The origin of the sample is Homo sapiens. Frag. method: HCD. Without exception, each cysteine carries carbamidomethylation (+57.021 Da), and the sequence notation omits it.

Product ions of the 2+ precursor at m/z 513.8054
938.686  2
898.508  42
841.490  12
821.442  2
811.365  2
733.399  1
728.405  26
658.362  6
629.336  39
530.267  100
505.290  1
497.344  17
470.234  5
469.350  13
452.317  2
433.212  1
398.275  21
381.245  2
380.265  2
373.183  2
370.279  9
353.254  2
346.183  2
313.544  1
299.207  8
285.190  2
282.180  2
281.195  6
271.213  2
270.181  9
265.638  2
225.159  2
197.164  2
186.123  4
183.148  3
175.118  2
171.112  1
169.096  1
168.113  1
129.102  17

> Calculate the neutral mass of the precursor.
The expression (m/z − 1.00728) × 2 evaluates to 1025.596 Da.

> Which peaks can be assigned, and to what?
[(175.118, "y1 +R"), (346.183, "y4 +GGG"), (433.212, "y5 +S"), (530.267, "y6 +P"), (265.638, "y6²⁺"), (629.336, "y7 +V"), (728.405, "y8 +V"), (841.490, "y9 +L"), (898.508, "y10 +G"), (186.123, "b2 +KG"), (299.207, "b3 +L"), (398.275, "b4 +V"), (497.344, "b5 +V"), (168.113, "b2-H2O"), (169.096, "b2-NH3"), (281.195, "b3-H2O"), (282.180, "b3-NH3"), (380.265, "b4-H2O"), (381.245, "b4-NH3"), (271.213, "a3"), (370.279, "a4"), (469.350, "a5"), (505.290, "precursor-NH3²⁺"), (171.112, "internal-GL"), (270.181, "internal-GLV")]

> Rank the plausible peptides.
KGLVVPSGGGR (prob. 99%)

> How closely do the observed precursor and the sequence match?
theoretical_mz=513.8064; error=-1.9 ppm.

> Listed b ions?
b2, b3, b4 and b5.